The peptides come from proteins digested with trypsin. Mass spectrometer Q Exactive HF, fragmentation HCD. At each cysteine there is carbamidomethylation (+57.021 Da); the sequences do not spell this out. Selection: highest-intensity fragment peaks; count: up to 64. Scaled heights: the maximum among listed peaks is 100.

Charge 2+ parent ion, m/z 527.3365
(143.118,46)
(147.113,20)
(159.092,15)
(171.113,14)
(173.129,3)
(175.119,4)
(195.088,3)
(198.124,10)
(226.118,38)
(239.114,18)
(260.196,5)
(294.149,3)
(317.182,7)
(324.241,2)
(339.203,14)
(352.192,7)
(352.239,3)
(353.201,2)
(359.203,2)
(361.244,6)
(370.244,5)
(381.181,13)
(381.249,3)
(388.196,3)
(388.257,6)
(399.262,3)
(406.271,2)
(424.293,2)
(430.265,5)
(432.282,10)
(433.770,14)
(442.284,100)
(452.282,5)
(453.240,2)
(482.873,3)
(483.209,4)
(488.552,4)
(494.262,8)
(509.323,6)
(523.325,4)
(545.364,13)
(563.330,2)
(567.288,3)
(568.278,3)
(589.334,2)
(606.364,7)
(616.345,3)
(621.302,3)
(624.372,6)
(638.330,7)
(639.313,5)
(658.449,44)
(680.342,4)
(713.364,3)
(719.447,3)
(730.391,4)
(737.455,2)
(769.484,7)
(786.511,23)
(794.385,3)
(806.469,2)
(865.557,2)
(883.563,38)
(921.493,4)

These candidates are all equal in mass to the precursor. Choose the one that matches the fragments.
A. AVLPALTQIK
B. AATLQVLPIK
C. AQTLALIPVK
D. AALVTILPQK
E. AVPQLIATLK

Best fit: E

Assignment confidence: near certain
Peak annotations: a2 (143.118); y1 (147.113); b2 (171.113); internal PQ-CO (198.124); internal PQ (226.118); y2 (260.196); internal PQL (339.203); y3 (361.244); internal LIAT (399.262); y4 (432.282); y8-NH3^2+ (433.770); y8^2+ (442.284); internal PQLIA (523.325); y5 (545.364); internal PQLIAT (624.372); y6 (658.449); y7-NH3 (769.484); y7 (786.511); y8-H2O (865.557); y8 (883.563)